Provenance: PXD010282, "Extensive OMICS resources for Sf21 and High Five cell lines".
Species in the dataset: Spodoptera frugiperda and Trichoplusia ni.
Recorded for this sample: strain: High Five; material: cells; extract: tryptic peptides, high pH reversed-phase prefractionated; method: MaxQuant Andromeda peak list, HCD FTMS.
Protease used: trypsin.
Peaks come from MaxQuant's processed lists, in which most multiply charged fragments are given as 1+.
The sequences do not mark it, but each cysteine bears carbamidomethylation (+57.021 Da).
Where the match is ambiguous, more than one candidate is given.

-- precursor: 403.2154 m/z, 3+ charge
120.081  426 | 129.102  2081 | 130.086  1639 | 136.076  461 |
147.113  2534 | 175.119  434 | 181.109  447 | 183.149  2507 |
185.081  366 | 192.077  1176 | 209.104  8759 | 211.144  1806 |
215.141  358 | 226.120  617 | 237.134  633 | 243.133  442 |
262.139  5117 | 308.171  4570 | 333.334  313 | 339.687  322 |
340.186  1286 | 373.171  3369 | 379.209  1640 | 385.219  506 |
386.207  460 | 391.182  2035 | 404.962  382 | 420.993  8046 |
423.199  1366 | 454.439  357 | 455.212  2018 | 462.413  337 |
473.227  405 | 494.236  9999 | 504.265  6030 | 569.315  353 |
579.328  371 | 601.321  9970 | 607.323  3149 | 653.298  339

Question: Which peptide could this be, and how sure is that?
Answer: AHVADLPLEDK [0.99]

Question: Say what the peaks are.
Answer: 129.102 [y1-H2O] | 130.086 [y1-NH3] | 147.113 [y1] | 181.109 [a2] | 183.149 [internal-LP-CO] | 209.104 [b2] | 211.144 [internal-LP] | 215.141 [internal-LE-CO] | 237.134 [internal-HV] | 243.133 [internal-LE] | 262.139 [y2] | 308.171 [b3] | 340.186 [internal-PLE] | 373.171 [y3-H2O] | 379.209 [b4] | 391.182 [y3] | 423.199 [internal-HVAD] | 455.212 [internal-PLED] | 494.236 [b5] | 504.265 [y4] | 579.328 [a6] | 601.321 [y5] | 607.323 [b6]

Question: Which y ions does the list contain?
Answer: y1, y2, y3, y4 and y5.

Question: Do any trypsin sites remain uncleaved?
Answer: The peptide contains none.

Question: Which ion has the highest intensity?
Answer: m/z 494.236, ion b5, the first 5 residues (AHVAD), charge 1+.

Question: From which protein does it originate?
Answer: Bromodomain adjacent to zinc finger domain protein 1A (LOC113504729, A0A7E5WQD0, Trichoplusia ni), residues 552 to 562 (other genes whose proteins hold it: 1).